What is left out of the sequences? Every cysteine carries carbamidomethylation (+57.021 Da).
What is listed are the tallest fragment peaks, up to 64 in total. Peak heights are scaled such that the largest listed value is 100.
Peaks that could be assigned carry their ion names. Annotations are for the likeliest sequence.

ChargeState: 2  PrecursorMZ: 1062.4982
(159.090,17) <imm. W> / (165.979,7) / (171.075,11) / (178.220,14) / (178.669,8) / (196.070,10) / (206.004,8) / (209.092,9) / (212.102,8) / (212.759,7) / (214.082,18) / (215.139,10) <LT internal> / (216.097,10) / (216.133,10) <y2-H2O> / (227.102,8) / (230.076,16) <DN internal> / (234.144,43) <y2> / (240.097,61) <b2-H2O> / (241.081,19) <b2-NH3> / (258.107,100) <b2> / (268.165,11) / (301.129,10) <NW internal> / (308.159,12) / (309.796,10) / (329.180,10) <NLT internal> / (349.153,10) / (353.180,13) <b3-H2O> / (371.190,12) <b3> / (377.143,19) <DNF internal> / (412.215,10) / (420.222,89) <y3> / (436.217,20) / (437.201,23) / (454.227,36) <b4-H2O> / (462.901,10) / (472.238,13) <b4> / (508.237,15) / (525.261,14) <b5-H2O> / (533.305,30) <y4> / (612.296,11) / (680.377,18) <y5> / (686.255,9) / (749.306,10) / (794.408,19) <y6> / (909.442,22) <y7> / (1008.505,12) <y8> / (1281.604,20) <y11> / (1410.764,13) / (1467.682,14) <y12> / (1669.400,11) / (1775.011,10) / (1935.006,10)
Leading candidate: (ac)-TNLTANWDGTVDNFIWSK
Confidence: high
Modifications: acetylation on the N-terminus
Elemental formula: C96H138N24O31
Theoretical neutral mass: 2122.9960 Da
Error: -6.7 ppm
Cleavages seen: 12 of 17
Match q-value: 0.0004
Protein: Peptidase S9, prolyl oligopeptidase active site domain protein (Fjoh_0636, A5FM97)
Residues: 262-279
Observed mass: 2122.982 Da
Residues whose order the peaks leave open: T1-N2, A5-N6, D8-T10, S17-K18

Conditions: The analysed material came from Flavobacterium johnsoniae UW101. Conditions of this sample: strain: UW101; material: soluble fraction; extract: SDS-PAGE gel bands, trypsin digest. Enzymatic digestion was performed using trypsin. The instrument used was Orbitrap Fusion Lumos.